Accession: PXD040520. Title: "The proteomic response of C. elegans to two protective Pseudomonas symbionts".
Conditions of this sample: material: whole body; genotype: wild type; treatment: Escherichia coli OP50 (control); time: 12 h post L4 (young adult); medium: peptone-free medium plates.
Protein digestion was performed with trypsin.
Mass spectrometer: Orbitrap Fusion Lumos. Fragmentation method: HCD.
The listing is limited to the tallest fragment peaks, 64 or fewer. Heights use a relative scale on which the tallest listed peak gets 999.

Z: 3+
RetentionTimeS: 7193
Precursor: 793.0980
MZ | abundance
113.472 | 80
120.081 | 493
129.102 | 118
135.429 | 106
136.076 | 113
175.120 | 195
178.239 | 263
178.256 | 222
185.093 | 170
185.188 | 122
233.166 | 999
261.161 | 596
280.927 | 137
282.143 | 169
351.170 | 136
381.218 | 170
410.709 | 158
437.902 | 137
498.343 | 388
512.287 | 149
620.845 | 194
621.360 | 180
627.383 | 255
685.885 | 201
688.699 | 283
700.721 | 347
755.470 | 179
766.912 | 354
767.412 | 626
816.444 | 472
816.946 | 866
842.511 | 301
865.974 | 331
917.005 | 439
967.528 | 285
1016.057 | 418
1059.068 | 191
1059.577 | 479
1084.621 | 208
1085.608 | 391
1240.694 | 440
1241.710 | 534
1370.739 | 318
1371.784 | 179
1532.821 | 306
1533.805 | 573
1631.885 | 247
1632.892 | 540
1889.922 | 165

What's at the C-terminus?
Arginine [R].

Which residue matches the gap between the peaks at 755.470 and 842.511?
Observed 87.041, residue mass 87.032, matched to serine (S).

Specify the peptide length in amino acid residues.
Number of residues: 21.

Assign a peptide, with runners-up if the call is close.
FLSPTTVVYEGVNQSKEPLLR
Certainty: 99%

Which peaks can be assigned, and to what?
- 120.081: F immonium
- 136.076: Y immonium
- 175.120: y1+
- 185.093: int. SP
- 233.166: a2+
- 261.161: b2+
- 498.343: y4+
- 620.845: y11++
- 627.383: y5+
- 755.470: y6+
- 766.912: y13++
- 767.412: y13++ isotope
- 816.444: y14++
- 816.946: y14++ isotope
- 842.511: y7+
- 865.974: y15++
- 1059.068: y19++
- 1084.621: y9+
- 1240.694: y11+
- 1532.821: y13+
- 1631.885: y14+

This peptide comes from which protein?
Eukaryotic translation initiation factor 3 subunit L (eif-3.L, Q95QW0), residues 392 to 412.

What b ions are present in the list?
b2.

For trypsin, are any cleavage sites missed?
1 left uncut: after K16.

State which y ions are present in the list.
y1, y4, y5, y6, y7, y9, y11, y13, y14, y15 and y19.